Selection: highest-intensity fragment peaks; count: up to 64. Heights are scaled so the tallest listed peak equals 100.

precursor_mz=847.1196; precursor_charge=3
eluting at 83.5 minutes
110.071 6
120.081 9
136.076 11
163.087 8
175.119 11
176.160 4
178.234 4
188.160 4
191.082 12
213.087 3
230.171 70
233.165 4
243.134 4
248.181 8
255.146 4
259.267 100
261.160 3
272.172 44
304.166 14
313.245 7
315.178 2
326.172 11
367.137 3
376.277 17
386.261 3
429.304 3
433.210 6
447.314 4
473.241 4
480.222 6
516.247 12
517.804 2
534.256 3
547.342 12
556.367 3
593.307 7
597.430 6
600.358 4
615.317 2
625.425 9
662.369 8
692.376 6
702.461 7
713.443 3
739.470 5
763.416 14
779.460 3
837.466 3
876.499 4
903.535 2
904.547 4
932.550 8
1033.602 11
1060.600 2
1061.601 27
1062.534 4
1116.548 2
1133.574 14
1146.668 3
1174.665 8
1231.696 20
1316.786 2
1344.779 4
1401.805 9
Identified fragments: y1 at 175.12 | y2 at 272.17 | b2 at 702.46 | b4 at 932.55 | b5 at 1061.60 | b6 at 1174.67 | b7 at 1231.70 | b8 at 1344.78 | b9 at 1401.81 | b11++ at 779.46 | y2-NH3 at 255.15 | a5 at 1033.60 | a8 at 1316.79 | Imm-F at 120.08 | cleaved tag at 230.17
Suggested sequence: [+229.1629]-K[+229.1629]DTEELGIGVGDFVSFDPR [0.99]
Mods: a TMT 6/10/11-plex tag on the N-terminus and a TMT 6/10/11-plex tag on K1 | Chemical formula: C108[13C]8H181N25[15N]2O36 | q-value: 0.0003 | Neutral mass: 2538.337 Da

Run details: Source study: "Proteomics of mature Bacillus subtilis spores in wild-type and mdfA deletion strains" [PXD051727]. The sample was taken from Bacillus subtilis PY79. Experimental condition: strain: PY79; material: mature spores; extract: high pH reversed-phase peptide fraction; fraction: 4. Digest: trypsin. Tandem mass spectra were obtained on Orbitrap Fusion.